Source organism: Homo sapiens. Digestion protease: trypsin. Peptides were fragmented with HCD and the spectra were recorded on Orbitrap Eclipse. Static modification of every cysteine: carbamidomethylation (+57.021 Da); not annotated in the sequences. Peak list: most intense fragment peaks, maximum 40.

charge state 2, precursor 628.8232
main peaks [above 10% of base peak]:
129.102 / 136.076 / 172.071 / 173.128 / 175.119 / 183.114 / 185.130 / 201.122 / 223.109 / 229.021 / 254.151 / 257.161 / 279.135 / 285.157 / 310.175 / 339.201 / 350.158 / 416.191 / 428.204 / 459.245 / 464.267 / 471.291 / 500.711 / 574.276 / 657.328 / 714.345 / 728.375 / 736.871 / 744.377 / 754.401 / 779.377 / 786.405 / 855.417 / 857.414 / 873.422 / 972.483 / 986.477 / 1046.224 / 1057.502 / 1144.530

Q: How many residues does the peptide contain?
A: The peptide has 11 residues.

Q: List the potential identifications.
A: GNLVEGLDFHR, 99%

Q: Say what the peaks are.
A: 175.119 is y1, 459.245 is y3, 574.276 is y4, 744.377 is y6, 873.422 is y7, 972.483 is y8, 172.071 is b2, 285.157 is b3, 855.417 is y7-H2O, 428.204 is y7-H2O(2+), 257.161 is a3

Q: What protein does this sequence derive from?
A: Calcium/calmodulin-dependent protein kinase type II subunit alpha (CAMK2A, Q9UQM7), residues 386 to 396.

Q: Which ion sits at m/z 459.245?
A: m/z: 459.245 | Ion: y3 | Description: the last 3 residues (FHR), charge 1+